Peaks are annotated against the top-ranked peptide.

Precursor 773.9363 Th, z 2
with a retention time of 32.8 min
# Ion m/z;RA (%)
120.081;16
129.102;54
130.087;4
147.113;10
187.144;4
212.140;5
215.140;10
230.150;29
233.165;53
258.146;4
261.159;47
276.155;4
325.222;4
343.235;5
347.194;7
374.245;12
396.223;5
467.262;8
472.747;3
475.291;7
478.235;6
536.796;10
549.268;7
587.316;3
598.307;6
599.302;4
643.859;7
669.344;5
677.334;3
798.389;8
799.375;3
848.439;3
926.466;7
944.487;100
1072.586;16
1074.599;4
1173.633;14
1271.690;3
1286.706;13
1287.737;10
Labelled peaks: 147.11 is y(1) +K; 276.16 is y(2) +E; 347.19 is y(3) +A; 478.24 is y(4) +M; 549.27 is y(5) +A; 677.33 is y(6) +Q; 944.49 is y(9) +PGL; 472.75 is y(9)^2; 1072.59 is y(10) +K; 536.80 is y(10)^2; 1173.63 is y(11) +T; 587.32 is y(11)^2; 1286.71 is y(12) +L; 643.86 is y(12)^2; 261.16 is b(2) +FI; 374.25 is b(3) +L; 475.29 is b(4) +T; 129.10 is y(1)-H2O; 130.09 is y(1)-NH3; 258.15 is y(2)-H2O; 926.47 is y(9)-H2O; 233.17 is a(2); 187.14 is internal LT-CO; 212.14 is internal TK-H2O; 215.14 is internal LT; 230.15 is internal TK; 325.22 is internal LTK-H2O; 343.24 is internal LTK; 396.22 is internal PGLQ; 467.26 is internal PGLQA; 120.08 is imm F
Plausible peptides:
1. FILTKPGLQAMAEK (prob. 99%)
Mods: none
Formula: C71H119N17O19S
Matched intensity: 91%
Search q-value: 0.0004
Observed mass: 1545.858 Da
Order not fixed by the main ion series: F1-I2, P6-L8

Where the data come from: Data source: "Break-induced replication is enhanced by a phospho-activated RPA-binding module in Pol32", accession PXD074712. Organisms in this study: Escherichia coli and Saccharomyces cerevisiae. Sample details: material: recombinant Trx-Pol32 RBM (aa 248-264) fusion protein expressed in E. coli; treatment: in vitro kinase reaction with TAP-tagged Cka2. Digestion protease: trypsin. Note that the data were acquired on Orbitrap Exploris 480 with HCD fragmentation.